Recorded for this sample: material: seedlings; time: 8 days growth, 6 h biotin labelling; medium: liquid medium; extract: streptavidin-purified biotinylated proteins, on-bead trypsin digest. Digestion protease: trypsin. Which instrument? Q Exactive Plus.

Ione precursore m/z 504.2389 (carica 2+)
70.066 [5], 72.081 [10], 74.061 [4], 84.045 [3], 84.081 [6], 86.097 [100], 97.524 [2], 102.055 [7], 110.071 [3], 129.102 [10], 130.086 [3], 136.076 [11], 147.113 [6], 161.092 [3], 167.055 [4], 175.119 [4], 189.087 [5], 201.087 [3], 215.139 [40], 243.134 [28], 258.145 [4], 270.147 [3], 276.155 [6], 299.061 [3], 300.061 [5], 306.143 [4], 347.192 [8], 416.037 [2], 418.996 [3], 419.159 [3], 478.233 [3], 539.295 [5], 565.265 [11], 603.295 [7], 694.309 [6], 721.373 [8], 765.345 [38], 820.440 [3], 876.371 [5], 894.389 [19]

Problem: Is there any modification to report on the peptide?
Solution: No, none to report.

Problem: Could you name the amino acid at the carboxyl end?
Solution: It is lysine (K).

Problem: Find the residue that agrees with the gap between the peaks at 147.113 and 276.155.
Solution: The observed gap, 129.042, agrees with the residue mass of glutamate (E), 129.043.

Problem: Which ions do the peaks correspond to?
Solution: 84.045: immonium E-H2O, 84.081: immonium K-NH3, 86.097: immonium L/I, 102.055: immonium E, 129.102: y1-H2O, 130.086: y1-NH3, 147.113: y1, 201.087: EA internal, 215.139: a2, 243.134: b2, 258.145: y2-H2O, 276.155: y2, 347.192: y3, 419.159: AESM internal, 478.233: y4, 565.265: y5, 694.309: y6, 765.345: y7, 876.371: y8-H2O, 894.389: y8

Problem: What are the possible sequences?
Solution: IEAESMAEK (very strong)